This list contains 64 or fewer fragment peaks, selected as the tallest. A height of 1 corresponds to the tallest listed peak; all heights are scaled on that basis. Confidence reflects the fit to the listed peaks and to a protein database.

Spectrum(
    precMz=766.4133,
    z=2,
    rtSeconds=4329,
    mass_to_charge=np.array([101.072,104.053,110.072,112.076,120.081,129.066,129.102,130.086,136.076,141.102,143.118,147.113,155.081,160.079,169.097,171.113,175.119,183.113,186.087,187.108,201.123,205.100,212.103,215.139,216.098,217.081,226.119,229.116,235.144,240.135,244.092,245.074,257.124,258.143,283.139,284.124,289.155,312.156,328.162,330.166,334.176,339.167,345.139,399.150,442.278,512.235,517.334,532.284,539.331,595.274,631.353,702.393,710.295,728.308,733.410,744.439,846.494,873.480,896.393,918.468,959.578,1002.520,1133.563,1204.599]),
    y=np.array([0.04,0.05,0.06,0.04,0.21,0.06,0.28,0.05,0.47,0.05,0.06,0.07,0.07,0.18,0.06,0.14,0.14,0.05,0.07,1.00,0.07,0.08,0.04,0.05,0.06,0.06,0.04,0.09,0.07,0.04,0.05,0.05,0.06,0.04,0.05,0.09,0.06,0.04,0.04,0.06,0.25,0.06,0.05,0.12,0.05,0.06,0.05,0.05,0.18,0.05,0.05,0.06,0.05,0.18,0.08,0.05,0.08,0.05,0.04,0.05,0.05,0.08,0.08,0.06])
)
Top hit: IDTNELITDLKEK
Confidence: probable
Backbone bonds with an ion: 7 of 12
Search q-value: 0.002
Annotated peaks: 129.102 -> y1-H2O, 130.086 -> y1-NH3, 147.113 -> y1, 201.123 -> a2, 229.116 -> b2, 258.143 -> y2-H2O, 312.156 -> b3-H2O, 330.166 -> b3, 517.334 -> y4, 733.410 -> y6, 846.494 -> y7, 959.578 -> y8

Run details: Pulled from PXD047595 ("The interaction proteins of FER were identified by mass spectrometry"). The sample originates from Arabidopsis thaliana. Recorded for this sample: genotype: FER-GFP transgenic; treatment: FER-GFP pull-down. Digest: trypsin. For these measurements the instrument was Q Exactive Plus and fragmentation was done by HCD.